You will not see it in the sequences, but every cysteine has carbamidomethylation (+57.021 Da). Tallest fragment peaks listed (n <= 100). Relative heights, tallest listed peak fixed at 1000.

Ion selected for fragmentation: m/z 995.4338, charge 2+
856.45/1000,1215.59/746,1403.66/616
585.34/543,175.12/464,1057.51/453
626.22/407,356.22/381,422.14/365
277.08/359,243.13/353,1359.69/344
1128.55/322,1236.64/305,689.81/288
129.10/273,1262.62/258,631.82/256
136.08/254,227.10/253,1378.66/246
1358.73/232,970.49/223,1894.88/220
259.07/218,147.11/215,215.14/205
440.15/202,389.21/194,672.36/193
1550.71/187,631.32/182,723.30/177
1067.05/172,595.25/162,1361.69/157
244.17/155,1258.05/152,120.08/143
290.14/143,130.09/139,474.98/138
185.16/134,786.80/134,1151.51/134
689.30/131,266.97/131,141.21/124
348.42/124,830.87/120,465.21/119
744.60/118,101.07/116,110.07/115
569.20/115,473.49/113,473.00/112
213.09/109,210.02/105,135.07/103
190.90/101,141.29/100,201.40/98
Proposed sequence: EM[+15.9949]YFGMSASNPSSPVVDR
Reliability: almost certain
Also possible: none found
Elemental formula: C84H128N22O30S2
Calculated mass: 1988.8608 Da
Precursor mass error: -3.9 ppm
Cleavages seen: 13 of 17
Precursor neutral mass: 1988.853 Da
Order taken from the database: E1-M2, G5-M6, P11-S12, P14-V15
Peak assignments: immonium F 120.08 | immonium Y 136.08 | y1 175.12 | b2-64 213.09 | b2-18 259.07 | b2 277.08 | y2 290.14 | y3 389.21 | b3-18 422.14 | b3 440.15 | b4-18 569.20 | y5 585.34 | b5-18 626.22 | y6 672.36 | y8 856.45 | y9 970.49 | y10 1057.51 | y11 1128.55 | y12 1215.59 | y14 1403.66 | y15 1550.71

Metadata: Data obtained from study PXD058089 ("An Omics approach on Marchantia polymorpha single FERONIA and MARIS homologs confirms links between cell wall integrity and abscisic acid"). Sample origin: Marchantia polymorpha. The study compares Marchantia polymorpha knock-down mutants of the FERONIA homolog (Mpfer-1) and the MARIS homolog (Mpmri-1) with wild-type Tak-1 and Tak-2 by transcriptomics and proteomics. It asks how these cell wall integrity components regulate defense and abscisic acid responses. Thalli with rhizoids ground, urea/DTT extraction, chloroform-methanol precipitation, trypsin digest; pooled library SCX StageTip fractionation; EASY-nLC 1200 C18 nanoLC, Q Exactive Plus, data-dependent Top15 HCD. The sample: run type: fraction series; material: thallus with rhizoids; pooled conditions: Tak-1, Tak-2, Mpfer-1, Mpmri-1; extract: strong cation exchange fractionation; fraction: SCX fraction 6. Proteins were cut into peptides with trypsin. Instrument and fragmentation method: Q Exactive Plus, HCD.